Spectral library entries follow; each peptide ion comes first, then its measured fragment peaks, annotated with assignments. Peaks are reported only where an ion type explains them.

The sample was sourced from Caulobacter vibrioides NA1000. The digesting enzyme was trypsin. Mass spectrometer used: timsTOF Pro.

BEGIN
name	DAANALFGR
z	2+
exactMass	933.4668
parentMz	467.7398
peak_mz|Relative intensity|Annotation
240.095|179|b(3)-H2O
258.105|245|b(3)
354.135|148|b(4)-H2O
355.122|107|b(4)-NH3
379.210|509|y(3)
426.154|156|b(5)-NH3
443.189|97|b(5)
475.270|125|y(4)-NH3
492.302|445|y(4)
563.334|1000|y(5)
677.379|667|y(6)
731.377|138|y(7)-NH3
748.413|125|y(7)
END
Chance of being right: 99%

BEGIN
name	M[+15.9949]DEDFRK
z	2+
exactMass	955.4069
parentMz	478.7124
peak_mz|Relative intensity|Annotation
286.189|148|y(2)-NH3
303.216|181|y(2)
443.139|119|b(4)-CH4SO
450.284|928|y(3)
565.308|681|y(4)
676.345|430|y(5)-H2O
694.353|1000|y(5)
809.377|576|y(6)
956.419|775|parent
END
Chance of being right: 99%

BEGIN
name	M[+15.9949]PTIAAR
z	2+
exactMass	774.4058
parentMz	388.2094
peak_mz|Relative intensity|Annotation
246.154|419|y(2)
317.195|1000|y(3)
395.232|505|b(4)-CH4SO
531.328|848|y(5)
628.371|305|y(6)
END
Chance of being right: 98%